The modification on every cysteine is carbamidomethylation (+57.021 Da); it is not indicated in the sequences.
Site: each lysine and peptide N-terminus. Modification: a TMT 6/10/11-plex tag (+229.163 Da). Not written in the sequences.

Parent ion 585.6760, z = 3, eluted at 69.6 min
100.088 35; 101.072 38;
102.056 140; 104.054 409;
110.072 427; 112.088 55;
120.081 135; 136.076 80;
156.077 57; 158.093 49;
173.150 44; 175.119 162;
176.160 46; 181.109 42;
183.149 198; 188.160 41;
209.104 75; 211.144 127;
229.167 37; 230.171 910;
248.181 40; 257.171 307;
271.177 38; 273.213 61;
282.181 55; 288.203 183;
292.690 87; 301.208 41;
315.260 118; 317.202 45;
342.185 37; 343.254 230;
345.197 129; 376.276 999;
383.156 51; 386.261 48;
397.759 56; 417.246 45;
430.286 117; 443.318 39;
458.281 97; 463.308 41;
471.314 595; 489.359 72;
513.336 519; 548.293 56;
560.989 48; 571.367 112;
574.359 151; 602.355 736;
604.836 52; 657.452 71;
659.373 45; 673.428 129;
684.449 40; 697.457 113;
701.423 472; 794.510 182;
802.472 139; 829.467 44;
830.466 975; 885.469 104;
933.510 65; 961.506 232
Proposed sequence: LQMVEMPLAHK
Reliability: 0.99
PTMs: only the fixed ones; Error: +4.2 ppm; Bonds covered: 10 of 10; Source protein: Serpin H1 (Serpinh1, P19324); Position in protein: 252-262
Fragment matches: 376.276 (y1), 513.336 (y2), 257.171 (y2²⁺), 292.690 (y3²⁺), 697.457 (y4), 794.510 (y5), 397.759 (y5²⁺), 343.254 (b1), 471.314 (b2), 602.355 (b3), 701.423 (b4), 830.466 (b5), 961.506 (b6), 315.260 (a1), 443.318 (a2), 574.359 (a3), 673.428 (a4), 802.472 (a5), 933.510 (a6), 181.109 (AH-CO internal), 183.149 (PL-CO internal), 209.104 (AH internal), 211.144 (PL internal), 282.181 (PLA internal), 342.185 (MPL internal), 101.072 (Imm-Q), 102.056 (Imm-E), 104.054 (Imm-M), 110.072 (Imm-H), 230.171 (tag ion)

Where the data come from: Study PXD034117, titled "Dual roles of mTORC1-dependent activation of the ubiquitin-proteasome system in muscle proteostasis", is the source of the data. Organism: Mus musculus. Experimental condition: material: skeletal muscle. Enzyme: trypsin. Instrument for these spectra: Q Exactive HF.